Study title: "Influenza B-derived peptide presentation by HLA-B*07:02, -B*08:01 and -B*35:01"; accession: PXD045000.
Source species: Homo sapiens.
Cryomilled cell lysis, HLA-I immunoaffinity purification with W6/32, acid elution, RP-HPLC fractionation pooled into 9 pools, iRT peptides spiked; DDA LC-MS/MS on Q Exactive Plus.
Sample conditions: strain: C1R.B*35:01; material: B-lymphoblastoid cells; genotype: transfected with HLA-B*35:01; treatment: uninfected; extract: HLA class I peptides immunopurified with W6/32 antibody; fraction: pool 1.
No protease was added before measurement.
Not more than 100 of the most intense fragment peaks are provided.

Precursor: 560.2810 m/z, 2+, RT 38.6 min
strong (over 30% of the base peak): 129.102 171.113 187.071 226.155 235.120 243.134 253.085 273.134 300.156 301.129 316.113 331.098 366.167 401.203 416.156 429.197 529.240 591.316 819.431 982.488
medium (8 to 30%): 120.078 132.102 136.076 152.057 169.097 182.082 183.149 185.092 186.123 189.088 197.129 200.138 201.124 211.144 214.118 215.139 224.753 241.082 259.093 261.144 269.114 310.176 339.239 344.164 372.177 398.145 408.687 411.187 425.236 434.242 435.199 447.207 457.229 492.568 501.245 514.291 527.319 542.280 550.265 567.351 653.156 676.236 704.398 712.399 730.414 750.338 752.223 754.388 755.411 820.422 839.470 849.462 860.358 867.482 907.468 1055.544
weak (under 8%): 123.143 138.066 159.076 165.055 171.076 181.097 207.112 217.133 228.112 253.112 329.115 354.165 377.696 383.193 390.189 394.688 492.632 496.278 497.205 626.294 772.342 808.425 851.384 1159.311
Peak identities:
y2	253.085
y3	366.167
y5	591.316
y6	704.398
y7	819.431
y8	982.488
b2	301.129
b3	416.156
b4	529.240
b5	626.294
b6	754.388
b6++	377.696
b7	867.482
b7++	434.242
y2-CH4SO	189.088
y5-CH4SO	527.319
b3-H2O	398.145
b7-H2O	849.462
b7-H2O++	425.236
a2	273.134
a4	501.245
IPK internal	339.239
imm(Y)	136.076
Sequence: HYDIPKISM[Oxidation] (firm)
Monoisotopic mass: 1118.5430 Da
Matched intensity: 37%
Cleavages seen: 7 of 8
From protein: SHC SH2 domain-binding protein 1 (SHCBP1, Q8NEM2)
Protein positions: 523-531
Precursor neutral mass: 1118.547 Da
Residues whose order the peaks leave open: S8-M9